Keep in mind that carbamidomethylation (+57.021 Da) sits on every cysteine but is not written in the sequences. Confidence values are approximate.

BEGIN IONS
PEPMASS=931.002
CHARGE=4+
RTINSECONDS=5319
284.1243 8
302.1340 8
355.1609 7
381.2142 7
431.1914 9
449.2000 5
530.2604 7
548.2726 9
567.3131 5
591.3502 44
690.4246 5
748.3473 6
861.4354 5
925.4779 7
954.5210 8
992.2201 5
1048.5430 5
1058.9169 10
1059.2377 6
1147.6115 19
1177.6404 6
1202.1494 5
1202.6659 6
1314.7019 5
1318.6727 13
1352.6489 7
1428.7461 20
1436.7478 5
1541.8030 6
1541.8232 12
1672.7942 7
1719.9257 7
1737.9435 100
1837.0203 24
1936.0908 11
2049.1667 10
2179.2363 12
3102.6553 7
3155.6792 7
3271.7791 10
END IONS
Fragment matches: 381.2142 = y3; 591.3502 = y5; 690.4246 = y6; 1177.6404 = y11; 1314.7019 = y12; 1428.7461 = y14; 1541.8232 = y15; 1737.9435 = y17; 1837.0203 = y18; 1936.0908 = y19; 2049.1667 = y20; 1202.1494 = y23²⁺; 3102.6553 = y30; 302.1340 = b3; 449.2000 = b4; 548.2726 = b5; 748.3473 = b7; 861.4354 = b8; 1318.6727 = b13; 1672.7942 = b16; 1719.9257 = y17-H2O; 3155.6792 = y31-H2O; 284.1243 = b3-H2O; 431.1914 = b4-H2O; 530.2604 = b5-H2O; 355.1609 = int PQE; 567.3131 = int PQELV
Top candidate: AETFVAEIAGKSNPQELVVPVIGGHSGETIVPLFSK
ID confidence: 99%
Mods: none
Chemical formula: C169H270N42O52
Calculated mass: 3719.9774 Da
Explained intensity: 77%
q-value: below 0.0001
Measured neutral mass: 3719.979 Da
Residues the ladder does not order: A1-T3, A9-N13, P14-E16, P20-V21, S26-I30, P32-L33, F34-K36

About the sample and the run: The sample derives from Sordaria macrospora. The sample: strain: R19027 (wild type); genotype: wild type; genome: PRJNA391581; material: mycelium; time: 7 days; medium: BMM liquid medium; method: trypsin digestion, pH 8. Protein digestion was performed with trypsin.